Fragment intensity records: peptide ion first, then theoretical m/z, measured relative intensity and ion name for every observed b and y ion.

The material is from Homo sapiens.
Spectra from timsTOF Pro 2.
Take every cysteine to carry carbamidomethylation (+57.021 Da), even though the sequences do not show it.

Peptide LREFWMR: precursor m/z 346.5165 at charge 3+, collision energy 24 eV
306.159	100	y2
366.695	86	b5++
384.679	7	y5++
399.235	82	b3
462.729	86	y6++
492.239	47	y3
546.303	43	b4
639.307	53	y4
768.350	7	y5

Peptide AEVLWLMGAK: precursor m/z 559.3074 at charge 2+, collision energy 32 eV
275.171	52	y3
300.155	48	b3
406.212	50	y4
413.239	52	b4
519.296	76	y5
705.375	100	y6
712.403	6	b6
818.459	40	y7
843.443	33	b7
917.528	32	y8
971.502	45	b9

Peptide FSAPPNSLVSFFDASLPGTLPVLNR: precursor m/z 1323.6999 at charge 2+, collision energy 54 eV
402.246	100	y3
598.367	75	y5
701.325	37	b7
711.451	70	y6
814.409	57	b8
913.478	57	b9
966.573	69	y9
1079.657	66	y10
1147.578	66	b11
1166.689	52	y11
1409.674	38	b13
1680.827	60	b16

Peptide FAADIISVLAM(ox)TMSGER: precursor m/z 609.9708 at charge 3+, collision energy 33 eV
448.215	55	y4
518.261	69	b5
579.255	17	y5
680.303	50	y6
718.377	27	b7
817.445	100	b8
827.339	79	y7
898.376	48	y8
930.529	50	b9
1011.460	25	y9